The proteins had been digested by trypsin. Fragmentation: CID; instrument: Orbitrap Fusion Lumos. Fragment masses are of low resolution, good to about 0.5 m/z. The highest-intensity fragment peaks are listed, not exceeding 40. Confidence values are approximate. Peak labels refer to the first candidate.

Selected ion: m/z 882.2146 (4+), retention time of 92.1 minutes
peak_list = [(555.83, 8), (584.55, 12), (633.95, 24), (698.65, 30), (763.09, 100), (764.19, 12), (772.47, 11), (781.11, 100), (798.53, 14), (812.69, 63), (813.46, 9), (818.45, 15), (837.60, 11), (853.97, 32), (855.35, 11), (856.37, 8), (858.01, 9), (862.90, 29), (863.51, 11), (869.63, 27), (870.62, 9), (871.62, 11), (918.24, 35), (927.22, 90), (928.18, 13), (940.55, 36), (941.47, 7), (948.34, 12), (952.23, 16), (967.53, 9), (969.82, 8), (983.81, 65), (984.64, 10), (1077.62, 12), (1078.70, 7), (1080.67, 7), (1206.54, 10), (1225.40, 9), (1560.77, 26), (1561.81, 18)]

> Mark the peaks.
{"y7": 798.53, "y8": 869.63, "y9": 940.55, "y10": 1077.62, "y11": 1206.54, "y14": 1560.77, "y14++": 781.11, "y15++": 837.60, "y17++": 952.23, "b5++": 555.83, "b6++": 584.55, "b7++": 633.95, "b8++": 698.65, "b9++": 763.09, "b10++": 812.69, "b12++": 927.22, "b13++": 983.81, "b17++": 1225.40, "b21+++": 948.34, "b22+++": 967.53, "b11++ or b18+++": 862.90, "y8 M+1": 870.62, "y9 M+1": 941.47, "y10 M+1": 1078.70, "y14 M+1": 1561.81}

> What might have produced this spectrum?
[TMT6plex]-K[TMT6plex]YQMTGVEEVTQIPQEEHAANGPELLR (confidence 99%)